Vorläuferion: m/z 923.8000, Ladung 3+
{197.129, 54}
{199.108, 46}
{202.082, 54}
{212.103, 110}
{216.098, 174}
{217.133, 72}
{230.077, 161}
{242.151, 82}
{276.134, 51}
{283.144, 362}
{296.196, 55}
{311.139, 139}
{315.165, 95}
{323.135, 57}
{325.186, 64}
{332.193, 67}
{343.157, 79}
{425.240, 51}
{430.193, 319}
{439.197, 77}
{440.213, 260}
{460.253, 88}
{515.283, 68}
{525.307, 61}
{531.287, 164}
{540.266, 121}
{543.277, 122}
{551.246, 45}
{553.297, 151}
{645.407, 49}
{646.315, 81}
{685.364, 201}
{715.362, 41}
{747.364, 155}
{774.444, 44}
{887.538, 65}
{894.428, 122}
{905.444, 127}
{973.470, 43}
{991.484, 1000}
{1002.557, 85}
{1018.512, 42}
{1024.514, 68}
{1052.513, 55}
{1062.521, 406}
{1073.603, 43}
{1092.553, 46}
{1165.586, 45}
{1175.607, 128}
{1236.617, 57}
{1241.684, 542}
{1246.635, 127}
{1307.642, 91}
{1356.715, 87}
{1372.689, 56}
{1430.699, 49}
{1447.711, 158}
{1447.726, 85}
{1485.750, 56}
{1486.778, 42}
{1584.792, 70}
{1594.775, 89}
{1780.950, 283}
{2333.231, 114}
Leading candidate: (+57.02)-TGVDIPIHVDAASGGFIAPFTDAGAGGAK, medium, 70%
Measured neutral mass: 2768.378 Da
Fragment ions:
ion	m/z
y4	332.193
y6	460.253
y7	531.287
y8	646.315
y9	747.364
y10	894.428
y11	991.484
y12	1062.521
b2	216.098
b3	315.165
b4	430.193
b5	543.277
b11	1175.607
b12	1246.635
b15	1447.711
b16	1594.775
y11-H2O	973.470
b14-H2O	1372.689
b15-H2O++	715.362
a5	515.283
int(SGG)	202.082
int(VDIP)	425.240

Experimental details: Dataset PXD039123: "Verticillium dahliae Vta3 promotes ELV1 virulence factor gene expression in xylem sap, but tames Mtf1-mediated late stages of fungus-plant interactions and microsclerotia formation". Taxonomy: Verticillium dahliae JR2. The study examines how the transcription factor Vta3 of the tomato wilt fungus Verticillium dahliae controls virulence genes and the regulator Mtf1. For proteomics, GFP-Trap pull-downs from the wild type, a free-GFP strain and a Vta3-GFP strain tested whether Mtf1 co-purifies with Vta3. Mycelium grown 5 days in potato dextrose medium; protein extraction, GFP-Trap agarose pull-down, chloroform-methanol extraction, trypsin digest with RapiGest, StageTip cleanup; nanoLC-MS/MS on Q Exactive HF (HCD), MaxQuant/Perseus label-free analysis. The sample: strain: JR2; material: mycelium; medium: potato dextrose medium; time: 5 days growth; extract: GFP-Trap pull-down eluate. Cleavage enzyme: trypsin. Instrument of acquisition: Q Exactive HF. Charge deconvolution was applied to those fragments whose charge was readable.